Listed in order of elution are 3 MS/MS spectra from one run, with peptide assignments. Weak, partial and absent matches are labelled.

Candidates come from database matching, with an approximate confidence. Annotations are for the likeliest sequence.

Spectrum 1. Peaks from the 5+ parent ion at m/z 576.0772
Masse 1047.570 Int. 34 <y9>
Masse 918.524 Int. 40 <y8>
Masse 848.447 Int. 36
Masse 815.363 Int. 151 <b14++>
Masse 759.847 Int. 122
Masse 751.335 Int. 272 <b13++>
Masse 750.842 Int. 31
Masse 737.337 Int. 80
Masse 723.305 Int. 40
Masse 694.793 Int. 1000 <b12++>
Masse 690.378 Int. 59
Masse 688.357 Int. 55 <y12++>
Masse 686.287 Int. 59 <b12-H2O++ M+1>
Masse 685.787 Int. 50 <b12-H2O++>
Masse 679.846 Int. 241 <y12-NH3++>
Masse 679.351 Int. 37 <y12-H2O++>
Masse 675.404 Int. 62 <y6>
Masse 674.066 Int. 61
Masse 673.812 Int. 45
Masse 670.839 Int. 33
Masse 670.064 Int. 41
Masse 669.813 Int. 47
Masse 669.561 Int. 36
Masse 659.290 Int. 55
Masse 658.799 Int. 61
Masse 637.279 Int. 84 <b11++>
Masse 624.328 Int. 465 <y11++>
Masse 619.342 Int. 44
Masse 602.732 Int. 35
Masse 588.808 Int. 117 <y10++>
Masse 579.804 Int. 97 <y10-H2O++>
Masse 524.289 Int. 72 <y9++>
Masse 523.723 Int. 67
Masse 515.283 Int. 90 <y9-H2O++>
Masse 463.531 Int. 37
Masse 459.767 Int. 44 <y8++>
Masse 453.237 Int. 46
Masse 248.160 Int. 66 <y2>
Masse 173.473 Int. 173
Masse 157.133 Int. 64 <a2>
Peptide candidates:
#1 ALQEAHQQTLDDLQAEEDKVNTLTK, carrying a calcium ion in place of two protons (+37.947 Da) at an undetermined site 0.40
Precursor neutral mass: 2875.350 Da

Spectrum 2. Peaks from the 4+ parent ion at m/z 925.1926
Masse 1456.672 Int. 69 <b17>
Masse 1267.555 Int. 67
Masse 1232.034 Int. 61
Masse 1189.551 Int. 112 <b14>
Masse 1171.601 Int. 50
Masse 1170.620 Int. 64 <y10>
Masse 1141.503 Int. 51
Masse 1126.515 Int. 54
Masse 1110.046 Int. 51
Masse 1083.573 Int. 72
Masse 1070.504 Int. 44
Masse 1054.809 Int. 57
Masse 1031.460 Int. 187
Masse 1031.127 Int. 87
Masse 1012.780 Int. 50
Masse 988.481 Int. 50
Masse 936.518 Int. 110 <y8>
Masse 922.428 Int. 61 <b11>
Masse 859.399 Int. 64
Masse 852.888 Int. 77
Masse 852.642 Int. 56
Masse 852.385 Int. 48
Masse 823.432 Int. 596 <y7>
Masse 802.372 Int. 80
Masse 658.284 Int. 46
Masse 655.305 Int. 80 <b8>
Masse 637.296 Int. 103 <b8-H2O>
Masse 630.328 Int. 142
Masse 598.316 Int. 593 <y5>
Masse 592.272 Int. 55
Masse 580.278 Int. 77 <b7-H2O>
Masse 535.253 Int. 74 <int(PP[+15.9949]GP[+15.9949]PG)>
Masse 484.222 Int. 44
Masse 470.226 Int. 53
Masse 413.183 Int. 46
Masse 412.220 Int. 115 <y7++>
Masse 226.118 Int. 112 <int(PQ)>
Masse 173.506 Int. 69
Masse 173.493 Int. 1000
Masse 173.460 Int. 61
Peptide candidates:
#1 TGDAGPVGPP[+15.9949]GP[+15.9949]PGPP[+15.9949]GP[+15.9949]PGPPSGGFDFSFLPQPPQEK 0.10
#2 TGDAGPVGP[+15.9949]PGPP[+15.9949]GPP[+15.9949]GP[+15.9949]PGPPSGGFDFSFLPQPPQEK 0.10
#3 TGDAGPVGP[+15.9949]PGP[+15.9949]PGPP[+15.9949]GPP[+15.9949]GPPSGGFDFSFLPQPPQEK 0.10
The doubt is over which residue is modified.
Precursor neutral mass: 3696.741 Da

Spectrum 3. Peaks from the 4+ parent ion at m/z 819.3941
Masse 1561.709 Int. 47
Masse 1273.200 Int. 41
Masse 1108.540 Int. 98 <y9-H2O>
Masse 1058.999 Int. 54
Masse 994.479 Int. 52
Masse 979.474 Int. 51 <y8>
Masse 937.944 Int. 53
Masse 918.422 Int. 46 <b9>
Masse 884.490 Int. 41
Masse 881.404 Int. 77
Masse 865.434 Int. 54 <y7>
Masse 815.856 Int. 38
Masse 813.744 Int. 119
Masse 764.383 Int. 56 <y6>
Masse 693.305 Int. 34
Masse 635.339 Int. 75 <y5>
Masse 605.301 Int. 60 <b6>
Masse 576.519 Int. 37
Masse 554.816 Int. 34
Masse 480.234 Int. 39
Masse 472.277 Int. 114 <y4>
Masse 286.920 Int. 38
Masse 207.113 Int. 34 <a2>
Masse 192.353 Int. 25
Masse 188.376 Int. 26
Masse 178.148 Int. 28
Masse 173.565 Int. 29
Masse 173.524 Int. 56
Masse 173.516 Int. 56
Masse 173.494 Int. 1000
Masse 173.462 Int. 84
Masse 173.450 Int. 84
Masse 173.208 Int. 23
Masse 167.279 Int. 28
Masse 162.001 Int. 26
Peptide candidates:
#1 AYAADIANQLATDAVQVFGGN[+0.9840]GFNTEYPVEK 0.55
Precursor neutral mass: 3273.547 Da

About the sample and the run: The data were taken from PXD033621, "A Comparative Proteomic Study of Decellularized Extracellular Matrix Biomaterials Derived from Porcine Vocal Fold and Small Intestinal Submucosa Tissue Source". Organism of origin: Sus scrofa. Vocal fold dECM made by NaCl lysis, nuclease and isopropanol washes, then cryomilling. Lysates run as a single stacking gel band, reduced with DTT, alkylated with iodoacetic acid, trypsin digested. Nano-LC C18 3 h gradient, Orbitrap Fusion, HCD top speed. Recorded for this sample: material: vocal fold; treatment: native (not decellularized). The peptides come from proteins digested with trypsin. The instrument in this experiment was Orbitrap Fusion.